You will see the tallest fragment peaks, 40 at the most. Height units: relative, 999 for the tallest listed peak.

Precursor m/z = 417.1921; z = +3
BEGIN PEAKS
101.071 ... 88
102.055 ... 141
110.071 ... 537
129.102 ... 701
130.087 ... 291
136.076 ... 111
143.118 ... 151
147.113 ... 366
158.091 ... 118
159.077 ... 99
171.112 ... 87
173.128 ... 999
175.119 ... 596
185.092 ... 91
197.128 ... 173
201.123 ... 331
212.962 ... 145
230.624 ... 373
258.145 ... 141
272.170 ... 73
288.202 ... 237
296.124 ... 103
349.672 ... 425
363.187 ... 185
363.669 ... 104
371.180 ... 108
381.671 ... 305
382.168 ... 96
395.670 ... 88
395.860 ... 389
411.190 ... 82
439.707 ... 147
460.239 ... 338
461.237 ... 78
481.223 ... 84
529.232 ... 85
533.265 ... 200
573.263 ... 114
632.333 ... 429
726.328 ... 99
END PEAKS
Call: [-17.0265]-QLM[+15.9949]HSGHPSEK [firm]
Modified residues: cyclisation to pyroglutamate on the N-terminus and oxidation on M3 | Molecular formula: C52H80N16O18S | Calculated monoisotopic mass: 1248.5557 Da | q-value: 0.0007 | Organism: Bos taurus
Annotation:
BEGIN PEAKS
101.071 ... 88 imm Q
102.055 ... 141 imm E
110.071 ... 537 imm H
129.102 ... 701 y1-H2O
130.087 ... 291 y1-NH3
136.076 ... 111 unassigned
143.118 ... 151 unassigned
147.113 ... 366 y1
158.091 ... 118 unassigned
159.077 ... 99 unassigned
171.112 ... 87 unassigned
173.128 ... 999 unassigned
175.119 ... 596 unassigned
185.092 ... 91 unassigned
197.128 ... 173 a2
201.123 ... 331 unassigned
212.962 ... 145 unassigned
230.624 ... 373 y4++
258.145 ... 141 y2-H2O
272.170 ... 73 unassigned
288.202 ... 237 unassigned
296.124 ... 103 unassigned
349.672 ... 425 unassigned
363.187 ... 185 y3
363.669 ... 104 unassigned
371.180 ... 108 y7++
381.671 ... 305 unassigned
382.168 ... 96 unassigned
395.670 ... 88 b7++
395.860 ... 389 p-CH4SO+++
411.190 ... 82 p-H2O+++
439.707 ... 147 y8++
460.239 ... 338 y4
461.237 ... 78 unassigned
481.223 ... 84 unassigned
529.232 ... 85 unassigned
533.265 ... 200 unassigned
573.263 ... 114 unassigned
632.333 ... 429 unassigned
726.328 ... 99 b7-CH4SO
END PEAKS

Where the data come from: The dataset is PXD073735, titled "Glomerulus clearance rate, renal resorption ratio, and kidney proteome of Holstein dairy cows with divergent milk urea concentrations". The sample was taken from Bos taurus. The sample: strain: German Holstein; material: kidney cortex and medulla; medium: total mixed ration, 15% crude protein. The peptides come from proteins digested with trypsin. Tandem mass spectra were obtained on Q Exactive HF.